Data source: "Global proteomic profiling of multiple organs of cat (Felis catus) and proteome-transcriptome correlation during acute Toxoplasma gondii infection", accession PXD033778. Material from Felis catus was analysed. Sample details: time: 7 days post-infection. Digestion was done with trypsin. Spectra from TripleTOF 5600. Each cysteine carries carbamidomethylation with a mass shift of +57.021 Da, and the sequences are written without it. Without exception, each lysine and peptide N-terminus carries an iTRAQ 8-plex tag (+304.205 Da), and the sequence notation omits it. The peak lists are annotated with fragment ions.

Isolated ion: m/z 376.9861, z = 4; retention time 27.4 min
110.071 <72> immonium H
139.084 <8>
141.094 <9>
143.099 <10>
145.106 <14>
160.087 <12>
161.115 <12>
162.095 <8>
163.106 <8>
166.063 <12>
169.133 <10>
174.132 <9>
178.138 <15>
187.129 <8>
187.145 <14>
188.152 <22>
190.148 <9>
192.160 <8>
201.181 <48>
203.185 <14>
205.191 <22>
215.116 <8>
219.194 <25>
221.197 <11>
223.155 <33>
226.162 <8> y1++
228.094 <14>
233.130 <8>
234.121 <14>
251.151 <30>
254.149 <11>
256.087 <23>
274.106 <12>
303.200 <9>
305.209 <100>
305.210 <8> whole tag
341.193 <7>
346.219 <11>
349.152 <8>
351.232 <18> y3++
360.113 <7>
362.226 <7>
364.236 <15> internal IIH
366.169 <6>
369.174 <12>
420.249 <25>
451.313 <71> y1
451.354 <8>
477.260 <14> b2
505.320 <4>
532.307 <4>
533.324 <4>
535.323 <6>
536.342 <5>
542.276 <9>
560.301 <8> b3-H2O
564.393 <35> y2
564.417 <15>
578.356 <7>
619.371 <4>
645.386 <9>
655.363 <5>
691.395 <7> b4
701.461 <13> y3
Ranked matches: {"DGTIIHLK": "95%"}
Chemical formula: C54[13C]14H117N17[15N]2O18
Error: -5.4 ppm
Cleavages seen: 5 of 7
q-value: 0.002
Species: Felis catus
Measured neutral mass: 1503.915 Da
Order taken from the database: D1-G2, T3-I4